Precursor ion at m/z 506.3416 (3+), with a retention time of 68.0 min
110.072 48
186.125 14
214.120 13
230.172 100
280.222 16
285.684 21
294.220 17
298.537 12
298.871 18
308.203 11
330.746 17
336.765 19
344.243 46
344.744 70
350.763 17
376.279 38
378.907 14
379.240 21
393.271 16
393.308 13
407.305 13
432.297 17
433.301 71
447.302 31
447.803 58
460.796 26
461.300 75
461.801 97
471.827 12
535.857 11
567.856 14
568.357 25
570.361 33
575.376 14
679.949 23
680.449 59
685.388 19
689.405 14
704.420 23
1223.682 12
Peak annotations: 230.172 is tag ion, 376.279 is y(1), 704.420 is y(4), 350.763 is b(2)^2+, 294.220 is b(1)^2+, 575.376 is y(3), 407.305 is b(3)^2+, 471.827 is b(4)^2+, 535.857 is b(5)^2+
Match: [+229.1629]-K[+229.1629]LIEQAK[+229.1629] - 0.90
Modified residues: a TMT 6/10/11-plex tag on the N-terminus, a TMT 6/10/11-plex tag on K1 and a TMT 6/10/11-plex tag on K7 | Calculated monoisotopic mass: 1515.9957 Da | Bonds covered: 6 of 6 | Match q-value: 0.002 | Observed mass: 1516.003 Da | Residues whose order the peaks leave open: none

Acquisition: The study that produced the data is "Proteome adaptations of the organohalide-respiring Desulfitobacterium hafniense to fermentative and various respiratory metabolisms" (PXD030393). The sample is from Desulfitobacterium hafniense DCB-2. Sample details: strain: DCB-2; material: cells; extract: OFF-Gel peptide fraction; fraction: 11. Peptides were generated by digestion with trypsin. Data were collected with HCD fragmentation on Orbitrap Fusion Lumos.